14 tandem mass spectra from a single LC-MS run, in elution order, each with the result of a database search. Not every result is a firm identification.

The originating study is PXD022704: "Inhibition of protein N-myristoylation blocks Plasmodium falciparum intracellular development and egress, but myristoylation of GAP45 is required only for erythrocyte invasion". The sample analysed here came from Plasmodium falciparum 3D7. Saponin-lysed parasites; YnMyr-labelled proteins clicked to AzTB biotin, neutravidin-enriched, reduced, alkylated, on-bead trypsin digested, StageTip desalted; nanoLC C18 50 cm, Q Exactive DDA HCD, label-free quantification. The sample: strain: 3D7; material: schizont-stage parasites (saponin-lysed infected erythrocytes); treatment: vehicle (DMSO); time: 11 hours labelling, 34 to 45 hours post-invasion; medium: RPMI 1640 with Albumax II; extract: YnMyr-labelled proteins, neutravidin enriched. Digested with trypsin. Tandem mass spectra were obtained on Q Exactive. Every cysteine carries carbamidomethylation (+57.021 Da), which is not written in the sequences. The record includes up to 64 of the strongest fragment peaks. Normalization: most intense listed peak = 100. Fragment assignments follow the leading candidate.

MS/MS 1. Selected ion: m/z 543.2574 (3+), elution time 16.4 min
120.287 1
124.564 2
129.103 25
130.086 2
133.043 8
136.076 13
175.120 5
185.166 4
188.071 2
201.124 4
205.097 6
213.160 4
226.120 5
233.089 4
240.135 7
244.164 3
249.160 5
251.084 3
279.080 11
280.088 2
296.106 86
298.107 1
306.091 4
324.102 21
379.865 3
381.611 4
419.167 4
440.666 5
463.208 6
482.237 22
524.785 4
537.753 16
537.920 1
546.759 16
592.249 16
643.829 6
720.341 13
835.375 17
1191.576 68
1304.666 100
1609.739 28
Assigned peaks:
y(1) +R	175.120
y(3) +QC	463.208
y(4) +E	592.249
y(5) +K	720.341
y(6) +D	835.375
y(7)^2+ +K	482.237
y(8)^2+ +E	546.759
y(9) +V	1191.576
y(10) +I	1304.666
b(2) +CY	324.102
y(8)-18^2+	537.753
y(10)-18^2+	643.829
b(2)-18	306.091
a(1)	133.043
a(2)	296.106
int. IV-28	185.166
int. IV	213.160
Imm-Y	136.076
Ranked matches:
* CYIVEKDKEQCR | 99%

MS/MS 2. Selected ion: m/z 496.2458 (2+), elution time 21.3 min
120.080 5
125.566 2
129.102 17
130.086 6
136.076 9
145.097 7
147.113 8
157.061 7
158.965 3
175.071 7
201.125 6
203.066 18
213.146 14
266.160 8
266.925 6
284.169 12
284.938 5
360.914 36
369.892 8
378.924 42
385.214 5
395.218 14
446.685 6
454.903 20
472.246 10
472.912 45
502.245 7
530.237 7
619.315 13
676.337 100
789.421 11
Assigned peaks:
y(1) +K	147.113
y(2) +H	284.169
y(3) +T	385.214
y(4) +S	472.246
y(5) +F	619.315
y(6) +G	676.337
y(7) +I	789.421
y(7)^2+	395.218
b(2) +SD	203.066
y(1)-18	129.102
y(1)-17	130.086
y(2)-18	266.160
a(2)	175.071
Imm-F	120.080
Ranked matches:
* SDIGFSTHK | 99%

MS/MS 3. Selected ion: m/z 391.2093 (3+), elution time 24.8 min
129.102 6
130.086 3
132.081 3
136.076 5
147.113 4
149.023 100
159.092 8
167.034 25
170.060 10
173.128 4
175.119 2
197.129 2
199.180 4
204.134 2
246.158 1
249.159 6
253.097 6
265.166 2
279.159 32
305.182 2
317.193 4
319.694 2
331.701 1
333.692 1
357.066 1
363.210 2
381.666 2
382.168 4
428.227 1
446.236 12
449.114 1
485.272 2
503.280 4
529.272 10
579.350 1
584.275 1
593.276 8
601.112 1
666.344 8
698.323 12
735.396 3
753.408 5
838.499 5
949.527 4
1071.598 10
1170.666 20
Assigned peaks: no assignments
Ranked matches: unidentified

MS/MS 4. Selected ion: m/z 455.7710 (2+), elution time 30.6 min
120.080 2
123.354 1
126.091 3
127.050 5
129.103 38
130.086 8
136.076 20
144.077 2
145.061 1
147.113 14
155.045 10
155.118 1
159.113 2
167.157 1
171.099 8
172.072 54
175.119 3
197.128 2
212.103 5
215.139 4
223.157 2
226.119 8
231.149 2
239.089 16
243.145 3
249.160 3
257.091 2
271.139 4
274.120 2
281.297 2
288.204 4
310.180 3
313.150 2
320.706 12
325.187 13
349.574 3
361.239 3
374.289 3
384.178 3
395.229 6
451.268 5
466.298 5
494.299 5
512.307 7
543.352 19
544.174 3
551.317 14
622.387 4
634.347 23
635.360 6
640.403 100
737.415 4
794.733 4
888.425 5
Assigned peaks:
y(1) +K	147.113
y(5)	543.352
y(6) +P	640.403
y(6)^2+	320.706
b(2) +GN	172.072
b(3) +V	271.139
y(1)-18	129.103
y(1)-17	130.086
y(4)-17^2+	215.139
y(6)-18	622.387
b(2)-17	155.045
a(2)	144.077
a(3)	243.145
int. VP	197.128
int. PPSL	395.229
int. PPSLV	494.299
Ranked matches:
* GNVPPSLVK | 70%
* something else | 30%

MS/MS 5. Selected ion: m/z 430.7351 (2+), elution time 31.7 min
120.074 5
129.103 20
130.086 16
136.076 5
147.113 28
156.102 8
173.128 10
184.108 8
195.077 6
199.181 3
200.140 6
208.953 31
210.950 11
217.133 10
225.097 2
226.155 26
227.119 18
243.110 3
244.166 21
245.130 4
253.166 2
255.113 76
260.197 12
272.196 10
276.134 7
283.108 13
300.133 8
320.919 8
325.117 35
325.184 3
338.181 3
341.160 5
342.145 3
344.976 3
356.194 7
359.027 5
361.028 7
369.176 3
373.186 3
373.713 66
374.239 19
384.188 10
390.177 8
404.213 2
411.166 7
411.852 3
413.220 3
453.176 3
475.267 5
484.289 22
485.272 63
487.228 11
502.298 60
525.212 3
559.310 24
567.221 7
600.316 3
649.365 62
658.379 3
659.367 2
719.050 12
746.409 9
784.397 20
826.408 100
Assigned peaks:
y(1) +K	147.113
y(2) +I	260.197
y(3) +N	374.239
y(4) +Q	502.298
y(5) +F	649.365
y(5)^2+	325.184
y(6)^2+ +P	373.713
b(4)	487.228
y(1)-18	129.103
y(1)-17	130.086
y(4)-18	484.289
y(4)-17	485.272
b(2)-17	195.077
b(3)-18	341.160
b(3)-17	342.145
a(2)	184.108
int. QNI	356.194
int. PFQ	373.186
int. FQN	390.177
int. PFQNI	600.316
Ranked matches:
* NPFQNIK | 99%

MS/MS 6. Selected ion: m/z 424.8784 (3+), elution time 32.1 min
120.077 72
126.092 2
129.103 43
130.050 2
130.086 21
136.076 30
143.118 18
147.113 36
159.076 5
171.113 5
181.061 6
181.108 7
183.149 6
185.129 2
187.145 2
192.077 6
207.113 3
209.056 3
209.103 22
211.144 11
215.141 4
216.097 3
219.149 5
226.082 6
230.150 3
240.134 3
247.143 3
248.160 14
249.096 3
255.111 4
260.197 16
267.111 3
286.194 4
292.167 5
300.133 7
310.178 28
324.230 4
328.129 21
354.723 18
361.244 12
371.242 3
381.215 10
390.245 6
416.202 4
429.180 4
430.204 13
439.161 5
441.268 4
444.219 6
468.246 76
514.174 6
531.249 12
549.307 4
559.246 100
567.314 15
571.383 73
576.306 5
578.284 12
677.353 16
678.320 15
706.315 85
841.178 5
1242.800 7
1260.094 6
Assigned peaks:
y(1) +K	147.113
y(2) +Y	310.178
y(3) +A	381.215
y(4) +S	468.246
y(5) +V	567.314
b(4)	430.204
b(5) +E	559.246
b(6) +F	706.315
y(1)-18	129.103
y(1)-17	130.086
y(2)-18	292.167
y(5)-18	549.307
b(2)-17	255.111
a(5)	531.249
a(6)	678.320
int. TG	159.076
int. FV-28	219.149
int. FV	247.143
int. RTGE	444.219
Imm-Y	136.076
Ranked matches:
* DRTGEFVSAYK | 99%

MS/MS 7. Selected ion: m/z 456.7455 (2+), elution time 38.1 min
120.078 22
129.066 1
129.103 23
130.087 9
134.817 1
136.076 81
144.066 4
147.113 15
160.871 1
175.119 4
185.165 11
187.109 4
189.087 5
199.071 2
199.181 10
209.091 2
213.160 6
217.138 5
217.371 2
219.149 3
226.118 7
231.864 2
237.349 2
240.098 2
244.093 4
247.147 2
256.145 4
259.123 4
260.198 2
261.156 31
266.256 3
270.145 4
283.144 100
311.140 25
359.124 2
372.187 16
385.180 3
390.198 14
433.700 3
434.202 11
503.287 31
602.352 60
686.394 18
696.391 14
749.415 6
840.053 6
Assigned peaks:
y(1) +K	147.113
y(2) +N	261.156
y(3) +E	390.198
y(4) +I	503.287
y(5) +V	602.352
y(6) +F	749.415
b(2) +YF	311.140
y(1)-18	129.103
y(1)-17	130.087
y(3)-18	372.187
a(2)	283.144
int. VI-28	185.165
int. VI	213.160
int. EN	244.093
Imm-Y	136.076
Ranked matches:
* YFVIENK | 98%

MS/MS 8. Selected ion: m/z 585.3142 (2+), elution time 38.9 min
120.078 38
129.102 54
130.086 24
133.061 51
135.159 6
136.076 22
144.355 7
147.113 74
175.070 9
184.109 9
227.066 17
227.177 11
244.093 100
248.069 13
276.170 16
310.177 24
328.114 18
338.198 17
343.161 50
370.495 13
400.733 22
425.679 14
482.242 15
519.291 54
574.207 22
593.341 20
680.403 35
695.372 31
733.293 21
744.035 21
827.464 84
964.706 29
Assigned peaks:
y(1) +K	147.113
y(2) +Y	310.177
y(5) +KEI	680.403
y(6) +F	827.464
b(2) +DQ	244.093
b(3) +V	343.161
y(1)-18	129.102
y(1)-17	130.086
y(8)-17^2+	519.291
b(2)-17	227.066
int. FK	276.170
Imm-F	120.078
Imm-Y	136.076
Ranked matches:
* DQVFKEIYK | 85%
* something else | 15%

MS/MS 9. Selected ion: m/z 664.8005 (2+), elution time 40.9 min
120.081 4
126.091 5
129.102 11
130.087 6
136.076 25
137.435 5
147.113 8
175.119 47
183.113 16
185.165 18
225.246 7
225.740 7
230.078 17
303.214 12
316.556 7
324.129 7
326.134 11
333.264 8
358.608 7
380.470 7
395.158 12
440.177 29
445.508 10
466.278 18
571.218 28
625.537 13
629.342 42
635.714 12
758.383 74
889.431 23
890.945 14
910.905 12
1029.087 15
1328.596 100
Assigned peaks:
y(1) +R	175.119
y(2) +K	303.214
y(3) +Y	466.278
y(4) +Y	629.342
y(5) +E	758.383
y(6) +M	889.431
b(3) +[Gln->pyro-Glu]-QVD	326.134
b(4) +N	440.177
b(5) +M	571.218
a(2)	183.113
precursor	1328.596
int. DN	230.078
Imm-Y	136.076
Ranked matches:
* [Gln->pyro-Glu]-QVDNMEYYKR | 99%

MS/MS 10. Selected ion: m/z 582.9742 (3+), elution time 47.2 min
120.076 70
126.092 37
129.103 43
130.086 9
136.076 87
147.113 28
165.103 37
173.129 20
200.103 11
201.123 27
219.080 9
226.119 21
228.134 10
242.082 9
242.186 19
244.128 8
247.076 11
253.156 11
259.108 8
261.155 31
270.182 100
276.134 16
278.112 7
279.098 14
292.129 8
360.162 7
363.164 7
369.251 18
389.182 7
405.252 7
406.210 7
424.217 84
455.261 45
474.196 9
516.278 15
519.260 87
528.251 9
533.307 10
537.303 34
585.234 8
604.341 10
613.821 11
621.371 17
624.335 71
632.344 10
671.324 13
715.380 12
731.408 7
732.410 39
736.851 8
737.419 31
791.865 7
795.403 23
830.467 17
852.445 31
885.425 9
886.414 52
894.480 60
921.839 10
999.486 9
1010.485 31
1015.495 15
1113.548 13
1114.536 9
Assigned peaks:
y(1) +K	147.113
y(2) +N	261.155
y(3) +Y	424.217
y(4) +I	537.303
y(5) +S	624.335
y(6) +L	737.419
y(7) +D	852.445
b(2) +KL	242.186
b(3) +Y	405.252
b(4) +Q	533.307
b(5) +A	604.341
b(6) +Q	732.410
b(8) +YD	1010.485
y(1)-18	129.103
y(1)-17	130.086
y(2)-17	244.128
y(3)-18	406.210
b(4)-17	516.278
b(6)-17	715.380
int. YQA	363.164
Imm-Y	136.076
Ranked matches:
* KLYQAQYDLSIYNK | 99%

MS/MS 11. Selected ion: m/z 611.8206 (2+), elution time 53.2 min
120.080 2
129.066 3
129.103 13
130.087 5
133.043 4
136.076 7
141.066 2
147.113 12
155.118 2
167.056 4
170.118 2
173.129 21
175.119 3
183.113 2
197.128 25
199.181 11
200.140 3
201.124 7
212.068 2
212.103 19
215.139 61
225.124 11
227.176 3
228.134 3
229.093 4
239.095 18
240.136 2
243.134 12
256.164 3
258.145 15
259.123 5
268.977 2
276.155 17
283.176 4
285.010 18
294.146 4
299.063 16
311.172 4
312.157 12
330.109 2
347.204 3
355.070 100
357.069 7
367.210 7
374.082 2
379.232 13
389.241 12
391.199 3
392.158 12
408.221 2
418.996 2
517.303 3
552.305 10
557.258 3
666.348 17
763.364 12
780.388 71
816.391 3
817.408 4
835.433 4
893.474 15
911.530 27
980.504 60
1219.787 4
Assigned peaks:
y(1) +K	147.113
y(2) +E	276.155
y(3) +I	389.241
y(4) +Y	552.305
y(5) +N	666.348
y(6) +N	780.388
y(7) +L	893.474
y(8) +S	980.504
b(2) +EL	243.134
y(1)-18	129.103
y(1)-17	130.087
y(2)-18	258.145
y(6)-17	763.364
b(2)-18	225.124
b(3)-18	312.157
b(7)-18	816.391
a(2)	215.139
int. LS-28	173.129
int. LS-18	183.113
int. LN-28	200.140
int. LS	201.124
int. LN	228.134
int. NN	229.093
int. NYI	391.199
int. NNY	392.158
Imm-Y	136.076
Ranked matches:
* ELSLNNYIEK | 99%

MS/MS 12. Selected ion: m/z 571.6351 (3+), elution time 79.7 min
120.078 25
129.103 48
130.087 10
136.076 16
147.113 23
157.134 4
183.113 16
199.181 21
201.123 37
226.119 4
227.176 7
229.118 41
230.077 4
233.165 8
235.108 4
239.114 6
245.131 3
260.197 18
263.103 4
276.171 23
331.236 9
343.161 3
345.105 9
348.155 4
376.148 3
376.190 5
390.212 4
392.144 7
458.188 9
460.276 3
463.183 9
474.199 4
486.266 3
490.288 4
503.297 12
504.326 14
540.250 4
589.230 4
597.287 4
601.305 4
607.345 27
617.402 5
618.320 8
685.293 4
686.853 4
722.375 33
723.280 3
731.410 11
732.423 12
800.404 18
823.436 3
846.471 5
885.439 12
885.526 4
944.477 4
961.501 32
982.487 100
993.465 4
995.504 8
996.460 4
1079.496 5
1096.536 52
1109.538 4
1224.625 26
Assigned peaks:
y(1) +K	147.113
y(2) +I	260.197
y(3) +A	331.236
y(4) +E	460.276
y(5) +F	607.345
y(6) +D	722.375
y(7) +Y	885.439
y(8) +P	982.487
y(9) +N	1096.536
y(10) +K	1224.625
y(13)^2+ +DLF	800.404
b(2) +ID	229.118
b(6)	731.410
y(1)-18	129.103
y(1)-17	130.087
y(9)-17	1079.496
a(2)	201.123
int. DF-28	235.108
int. DF	263.103
int. FK	276.171
int. FEA	348.155
int. PYD	376.148
int. DLF	376.190
int. FKN	390.212
int. DFE	392.144
int. DFEA	463.183
int. LFKN	503.297
Imm-Y	136.076
Ranked matches:
* IDLFKNPYDFEAIK | 99%

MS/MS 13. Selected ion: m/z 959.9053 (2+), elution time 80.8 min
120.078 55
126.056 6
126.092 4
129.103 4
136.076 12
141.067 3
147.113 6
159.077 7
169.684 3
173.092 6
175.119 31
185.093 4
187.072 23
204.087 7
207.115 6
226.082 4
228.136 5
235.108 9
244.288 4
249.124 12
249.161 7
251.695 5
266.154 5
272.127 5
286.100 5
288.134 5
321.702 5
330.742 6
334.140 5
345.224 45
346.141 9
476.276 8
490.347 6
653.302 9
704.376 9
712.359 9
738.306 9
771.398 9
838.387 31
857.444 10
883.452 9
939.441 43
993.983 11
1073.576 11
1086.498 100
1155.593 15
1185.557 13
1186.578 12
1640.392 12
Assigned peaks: no assignments
Ranked matches: not identified

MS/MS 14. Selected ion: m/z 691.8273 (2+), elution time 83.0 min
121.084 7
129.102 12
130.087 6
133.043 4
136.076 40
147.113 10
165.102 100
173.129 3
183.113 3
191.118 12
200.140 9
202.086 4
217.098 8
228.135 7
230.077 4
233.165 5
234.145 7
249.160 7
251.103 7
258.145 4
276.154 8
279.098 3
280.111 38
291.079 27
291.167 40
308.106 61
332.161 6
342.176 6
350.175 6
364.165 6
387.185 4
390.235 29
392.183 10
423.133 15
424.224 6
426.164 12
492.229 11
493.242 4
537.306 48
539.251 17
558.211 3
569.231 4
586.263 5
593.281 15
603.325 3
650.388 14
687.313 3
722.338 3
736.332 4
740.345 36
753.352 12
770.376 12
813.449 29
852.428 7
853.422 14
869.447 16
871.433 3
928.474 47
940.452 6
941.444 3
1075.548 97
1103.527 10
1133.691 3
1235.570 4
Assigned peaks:
y(1) +K	147.113
y(2) +S	234.145
y(3) +G	291.167
y(4) +V	390.235
y(5) +F	537.306
y(6) +I	650.388
y(7) +Y	813.449
y(8) +D	928.474
y(9) +F	1075.548
y(10) +C	1235.570
b(2) +FC	308.106
y(1)-18	129.102
y(1)-17	130.087
a(2)	280.111
int. DY-28	251.103
int. DY	279.098
int. DYI	392.183
int. CFD	423.133
int. YIF	424.224
int. FDY	426.164
int. FDYI	539.251
Imm-C(cam)	133.043
Imm-Y	136.076
Ranked matches:
* FCFDYIFVGSK | 99%
Further peaks fit a co-eluting peptide: VSGNNNIAVVYSIFTSEEK (3+), giving y(2) 276.154, y(4) 492.229, b(6) 586.263, y(5) 593.281, y(6) 740.345, b(8) 770.376, b(9) 869.447, y(9) 1103.527